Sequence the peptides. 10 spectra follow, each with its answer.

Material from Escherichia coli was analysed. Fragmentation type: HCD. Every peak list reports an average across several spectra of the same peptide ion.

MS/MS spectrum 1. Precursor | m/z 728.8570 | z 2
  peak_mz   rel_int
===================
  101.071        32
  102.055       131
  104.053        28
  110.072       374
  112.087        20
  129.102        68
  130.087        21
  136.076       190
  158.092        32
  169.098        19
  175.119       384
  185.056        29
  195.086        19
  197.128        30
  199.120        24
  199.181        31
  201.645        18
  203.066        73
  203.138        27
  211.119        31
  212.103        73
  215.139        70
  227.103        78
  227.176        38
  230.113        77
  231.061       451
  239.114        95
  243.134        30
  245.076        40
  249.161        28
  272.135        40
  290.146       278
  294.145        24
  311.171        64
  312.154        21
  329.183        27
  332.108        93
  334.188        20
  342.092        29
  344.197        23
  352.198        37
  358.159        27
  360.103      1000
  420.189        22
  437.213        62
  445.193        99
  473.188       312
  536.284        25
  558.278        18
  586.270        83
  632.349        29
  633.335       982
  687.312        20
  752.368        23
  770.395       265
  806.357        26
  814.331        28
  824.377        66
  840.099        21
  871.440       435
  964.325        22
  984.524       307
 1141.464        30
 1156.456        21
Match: DDEILTHPVFN[Deamidated]R - 99%
Mods: deamidation on N11 | Bonds covered: 10 of 11
Interpreted peaks: E immonium (102.055); H immonium (110.072); R-NH3 immonium (112.087); y1-NH3 (158.092); y1 (175.119); internal PV (197.128); internal IL-CO (199.181); a2 (203.066); internal TH-CO (211.119); internal LT (215.139); internal IL (227.176); b2 (231.061); internal TH (239.114); internal EI (243.134); internal DE (245.076); y2-H2O (272.135); y2 (290.146); a3 (332.108); internal HPV (334.188); b3-H2O (342.092); internal PVF (344.197); internal LTH (352.198); internal DEI (358.159); b3 (360.103); y3-NH3 (420.189); y3 (437.213); a4 (445.193); b4 (473.188); y4 (536.284); a5 (558.278); b5 (586.270); y5 (633.335); b6 (687.312); y6 (770.395); b7 (824.377); y7 (871.440); y8 (984.524)

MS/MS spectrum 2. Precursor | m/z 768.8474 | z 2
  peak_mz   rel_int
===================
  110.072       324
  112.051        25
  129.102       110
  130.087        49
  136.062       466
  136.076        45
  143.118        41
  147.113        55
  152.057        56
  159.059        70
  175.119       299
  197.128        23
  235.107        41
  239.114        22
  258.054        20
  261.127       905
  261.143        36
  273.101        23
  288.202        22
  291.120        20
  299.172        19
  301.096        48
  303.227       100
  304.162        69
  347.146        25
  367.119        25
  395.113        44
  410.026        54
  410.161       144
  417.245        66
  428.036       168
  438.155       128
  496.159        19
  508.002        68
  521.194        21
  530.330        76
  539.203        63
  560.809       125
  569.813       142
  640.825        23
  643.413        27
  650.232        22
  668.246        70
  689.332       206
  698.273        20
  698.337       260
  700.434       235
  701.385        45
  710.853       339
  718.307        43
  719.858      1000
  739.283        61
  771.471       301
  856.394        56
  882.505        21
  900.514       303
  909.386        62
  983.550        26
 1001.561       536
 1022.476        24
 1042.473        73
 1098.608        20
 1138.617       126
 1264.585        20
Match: ASC[Carbamidomethyl]H[Phospho]TEAGLILER - 99%
Mods: carbamidomethylation on C3 and phosphorylation on H4 | Bonds covered: 9 of 12
Interpreted peaks: H immonium (110.072); y1 (175.119); b3-H2O (301.096); y2 (304.162); y3 (417.245); y4 (530.330); y5 (643.413); y6 (700.434); precursor-H3PO4^2+ (719.858); y7 (771.471); y8-H2O (882.505); y8 (900.514); y9-H2O (983.550); y9 (1001.561)

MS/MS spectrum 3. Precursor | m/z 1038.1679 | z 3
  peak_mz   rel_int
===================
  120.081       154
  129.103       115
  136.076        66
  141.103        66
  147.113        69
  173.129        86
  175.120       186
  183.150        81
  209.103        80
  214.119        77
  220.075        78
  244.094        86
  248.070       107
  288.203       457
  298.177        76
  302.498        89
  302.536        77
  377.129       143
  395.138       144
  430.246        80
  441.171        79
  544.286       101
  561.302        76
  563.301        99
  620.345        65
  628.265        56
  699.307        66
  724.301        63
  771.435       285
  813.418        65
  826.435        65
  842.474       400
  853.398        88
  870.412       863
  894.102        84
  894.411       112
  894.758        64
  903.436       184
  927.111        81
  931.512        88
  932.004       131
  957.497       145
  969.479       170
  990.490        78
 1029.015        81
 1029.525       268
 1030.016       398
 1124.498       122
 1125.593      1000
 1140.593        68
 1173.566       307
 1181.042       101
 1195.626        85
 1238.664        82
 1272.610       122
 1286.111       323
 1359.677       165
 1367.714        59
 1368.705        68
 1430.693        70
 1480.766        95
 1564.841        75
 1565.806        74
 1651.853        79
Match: C[Carbamidomethyl]SFSELGISDDHNGIIELPADAPIGTDIR - 99%
Mods: carbamidomethylation on C1 | Bonds covered: 13 of 28
Interpreted peaks: F immonium (120.081); y1 (175.120); a2 (220.075); b2 (248.070); y2 (288.203); b3-H2O (377.129); b3 (395.138); y5-NH3 (544.286); y5 (561.302); y11^2+ (563.301); b6 (724.301); y7 (771.435); y8 (842.474); b8 (894.411); y9 (957.497); y11 (1125.593); y12 (1238.664); y26^2+ (1359.677); y13 (1367.714); y13 isotope (1368.705)

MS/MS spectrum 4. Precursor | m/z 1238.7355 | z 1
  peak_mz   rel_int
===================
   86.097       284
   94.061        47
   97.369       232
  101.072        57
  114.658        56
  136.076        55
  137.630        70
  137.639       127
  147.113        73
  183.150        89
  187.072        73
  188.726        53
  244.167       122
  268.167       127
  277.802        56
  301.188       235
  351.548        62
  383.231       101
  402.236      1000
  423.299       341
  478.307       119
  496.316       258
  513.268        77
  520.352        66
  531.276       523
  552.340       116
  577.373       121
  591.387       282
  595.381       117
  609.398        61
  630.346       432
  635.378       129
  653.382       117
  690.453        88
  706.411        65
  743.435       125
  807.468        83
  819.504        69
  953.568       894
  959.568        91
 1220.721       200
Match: ATIPLLVETGPK - 99%
Mods: none | Bonds covered: 9 of 11
Interpreted peaks: L/I immonium (86.097); y1 (147.113); y2 (244.167); y3 (301.188); b4 (383.231); y4 (402.236); internal PLLV (423.299); b5 (496.316); y5 (531.276); internal PLLVE (552.340); b6-H2O (591.387); b6 (609.398); y6 (630.346); internal PLLVET (653.382); b7-H2O (690.453); y7 (743.435); b8-H2O (819.504); y9 (953.568); precursor-H2O (1220.721)

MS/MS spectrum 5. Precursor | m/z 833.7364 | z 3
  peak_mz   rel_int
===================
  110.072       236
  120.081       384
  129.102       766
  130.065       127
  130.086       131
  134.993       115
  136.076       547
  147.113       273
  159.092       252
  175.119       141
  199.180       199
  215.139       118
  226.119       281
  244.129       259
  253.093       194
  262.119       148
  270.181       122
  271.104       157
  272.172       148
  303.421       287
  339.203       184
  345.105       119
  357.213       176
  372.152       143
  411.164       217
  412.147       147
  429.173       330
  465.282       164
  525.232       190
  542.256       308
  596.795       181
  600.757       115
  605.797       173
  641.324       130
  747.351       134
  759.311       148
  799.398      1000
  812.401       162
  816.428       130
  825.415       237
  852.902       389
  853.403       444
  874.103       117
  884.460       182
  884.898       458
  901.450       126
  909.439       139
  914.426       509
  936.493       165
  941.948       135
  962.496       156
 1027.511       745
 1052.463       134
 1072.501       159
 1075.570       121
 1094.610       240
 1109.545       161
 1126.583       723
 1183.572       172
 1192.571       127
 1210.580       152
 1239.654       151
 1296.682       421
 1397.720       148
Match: DKLFNLPFNM[Oxidation]NTFHQM[Oxidation]WGVK - 90%
Mods: oxidation on M10 and oxidation on M16 | Bonds covered: 4 of 19
Interpreted peaks: H immonium (110.072); F immonium (120.081); y1-H2O (129.102); y1-NH3 (130.086); y1 (147.113); W immonium (159.092); b2-H2O (226.119); b2 (244.129); b3-H2O (339.203); b3 (357.213); y6-NH3 (747.351); precursor-CH4SO^3+ (812.401); y14-CH4SO^2+ (852.902); y14-CH4SO^2+ isotope (853.403); y14^2+ (884.898); y19-H2O^2+ (1183.572)

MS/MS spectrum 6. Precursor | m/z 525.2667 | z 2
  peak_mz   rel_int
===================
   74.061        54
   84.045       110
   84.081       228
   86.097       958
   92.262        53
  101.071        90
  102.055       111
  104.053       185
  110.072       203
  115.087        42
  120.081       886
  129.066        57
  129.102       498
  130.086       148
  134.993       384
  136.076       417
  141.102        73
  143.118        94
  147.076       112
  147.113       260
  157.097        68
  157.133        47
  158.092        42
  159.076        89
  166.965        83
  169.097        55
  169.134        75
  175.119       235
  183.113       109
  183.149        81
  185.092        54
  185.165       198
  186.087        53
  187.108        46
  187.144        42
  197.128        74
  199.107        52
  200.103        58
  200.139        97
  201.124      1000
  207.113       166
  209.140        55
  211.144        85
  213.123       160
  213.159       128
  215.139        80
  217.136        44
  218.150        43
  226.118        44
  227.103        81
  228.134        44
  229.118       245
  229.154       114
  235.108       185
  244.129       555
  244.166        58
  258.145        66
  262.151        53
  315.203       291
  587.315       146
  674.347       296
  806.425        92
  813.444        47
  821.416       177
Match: DLFSGTNPAK - 99%
Mods: none | Bonds covered: 6 of 9
Interpreted peaks: T immonium (74.061); K-NH3 immonium (84.081); L/I immonium (86.097); F immonium (120.081); y1-H2O (129.102); y1-NH3 (130.086); internal PA-CO (141.102); y1 (147.113); internal GT (159.076); internal PA (169.097); y2-H2O (200.139); a2 (201.124); internal FS-CO (207.113); y2 (218.150); b2 (229.118); internal FS (235.108); y3 (315.203); y6 (587.315); y7 (674.347); y8 (821.416)

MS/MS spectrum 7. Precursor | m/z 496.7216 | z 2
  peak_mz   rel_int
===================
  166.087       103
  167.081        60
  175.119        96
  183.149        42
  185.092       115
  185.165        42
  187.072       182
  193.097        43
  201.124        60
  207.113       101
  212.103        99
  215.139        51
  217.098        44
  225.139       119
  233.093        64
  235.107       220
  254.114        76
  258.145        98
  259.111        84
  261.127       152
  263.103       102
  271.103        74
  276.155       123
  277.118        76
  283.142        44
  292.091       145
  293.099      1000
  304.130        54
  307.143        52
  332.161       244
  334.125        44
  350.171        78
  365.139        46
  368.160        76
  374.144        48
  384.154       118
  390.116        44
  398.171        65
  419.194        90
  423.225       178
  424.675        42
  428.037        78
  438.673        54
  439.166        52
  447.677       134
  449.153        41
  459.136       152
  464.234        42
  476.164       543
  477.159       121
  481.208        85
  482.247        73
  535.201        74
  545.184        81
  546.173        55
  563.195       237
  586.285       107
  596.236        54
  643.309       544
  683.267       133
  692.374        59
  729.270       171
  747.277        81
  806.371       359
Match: DAYGYFEK - 99%
Mods: none | Bonds covered: 5 of 7
Interpreted peaks: b2 (187.072); y2-H2O (258.145); y2 (276.155); internal GYF (368.160); internal YGY (384.154); y3 (423.225); y4 (586.285); y5 (643.309); y6 (806.371)

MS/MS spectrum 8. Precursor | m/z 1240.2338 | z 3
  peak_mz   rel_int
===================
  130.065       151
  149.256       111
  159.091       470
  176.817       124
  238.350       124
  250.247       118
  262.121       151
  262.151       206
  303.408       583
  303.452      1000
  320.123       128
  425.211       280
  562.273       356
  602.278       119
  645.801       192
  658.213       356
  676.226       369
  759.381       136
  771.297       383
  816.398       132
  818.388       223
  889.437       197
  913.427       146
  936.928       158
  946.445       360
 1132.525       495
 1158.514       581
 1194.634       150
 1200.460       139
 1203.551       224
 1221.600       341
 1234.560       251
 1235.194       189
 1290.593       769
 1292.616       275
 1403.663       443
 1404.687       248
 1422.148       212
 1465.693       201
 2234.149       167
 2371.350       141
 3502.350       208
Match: C[Pyro-carbamidomethyl]TDSQTLSGKYTTDDWVFNLISAWQQQHYSR - 90%
Mods: cyclised carbamidomethylation on C1 | Bonds covered: 13 of 30
Interpreted peaks: W immonium (159.091); internal FN (262.121); y2 (262.151); y3 (425.211); y4 (562.273); y9^2+ (602.278); y10^2+ (645.801); b6-H2O (658.213); b6 (676.226); y6 (818.388); y14^2+ (889.437); y7 (946.445); y8 (1132.525); b20^2+ (1158.514); y9 (1203.551); precursor-NH3^3+ (1234.560); y10 (1290.593); y11 (1403.663); y11 isotope (1404.687); y23^2+ (1422.148); y24^2+ (1465.693)

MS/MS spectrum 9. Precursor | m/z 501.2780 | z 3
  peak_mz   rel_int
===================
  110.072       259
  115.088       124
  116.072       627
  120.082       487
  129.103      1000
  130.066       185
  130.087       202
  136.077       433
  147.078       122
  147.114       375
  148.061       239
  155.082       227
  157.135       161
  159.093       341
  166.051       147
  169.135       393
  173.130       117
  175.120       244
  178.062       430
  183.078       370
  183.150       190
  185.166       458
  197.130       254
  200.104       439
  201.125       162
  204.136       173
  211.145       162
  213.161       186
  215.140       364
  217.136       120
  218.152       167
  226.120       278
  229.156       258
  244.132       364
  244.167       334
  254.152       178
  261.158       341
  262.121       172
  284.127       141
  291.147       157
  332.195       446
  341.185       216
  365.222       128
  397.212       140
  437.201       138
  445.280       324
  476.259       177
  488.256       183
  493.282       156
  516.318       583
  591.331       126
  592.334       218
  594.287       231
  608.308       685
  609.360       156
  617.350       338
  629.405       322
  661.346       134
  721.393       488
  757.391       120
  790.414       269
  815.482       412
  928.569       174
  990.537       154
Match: AQMDKLWLALAGGK - 99%
Mods: none | Bonds covered: 10 of 13
Interpreted peaks: y1-H2O (129.103); y1-NH3 (130.087); y1 (147.114); W immonium (159.093); b2-NH3 (183.078); b2 (200.104); y2 (204.136); y3-NH3 (244.132); y3 (261.158); y4 (332.195); y5 (445.280); internal MDKL (488.256); y6 (516.318); y7 (629.405); y8 (815.482); y9 (928.569)

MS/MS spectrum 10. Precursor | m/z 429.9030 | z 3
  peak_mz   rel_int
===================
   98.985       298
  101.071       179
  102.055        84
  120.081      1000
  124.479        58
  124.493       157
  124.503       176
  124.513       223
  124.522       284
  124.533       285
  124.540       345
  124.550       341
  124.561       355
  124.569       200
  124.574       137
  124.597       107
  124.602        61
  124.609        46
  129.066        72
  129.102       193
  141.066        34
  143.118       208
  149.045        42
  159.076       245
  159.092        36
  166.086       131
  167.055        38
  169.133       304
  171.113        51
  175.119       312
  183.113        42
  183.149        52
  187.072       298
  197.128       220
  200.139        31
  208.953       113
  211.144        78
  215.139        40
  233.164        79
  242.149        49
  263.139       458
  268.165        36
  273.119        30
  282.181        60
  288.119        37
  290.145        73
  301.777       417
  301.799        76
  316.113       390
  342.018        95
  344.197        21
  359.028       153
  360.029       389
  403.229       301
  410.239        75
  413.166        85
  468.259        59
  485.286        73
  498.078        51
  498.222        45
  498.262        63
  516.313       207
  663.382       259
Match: DAEIPVFLLDR - 99%
Mods: none | Bonds covered: 7 of 10
Interpreted peaks: E immonium (102.055); F immonium (120.081); a2 (159.076); y1 (175.119); b2 (187.072); y2-NH3 (273.119); a3 (288.119); y2 (290.145); b3 (316.113); internal PVF (344.197); y3 (403.229); y4 (516.313); y5 (663.382)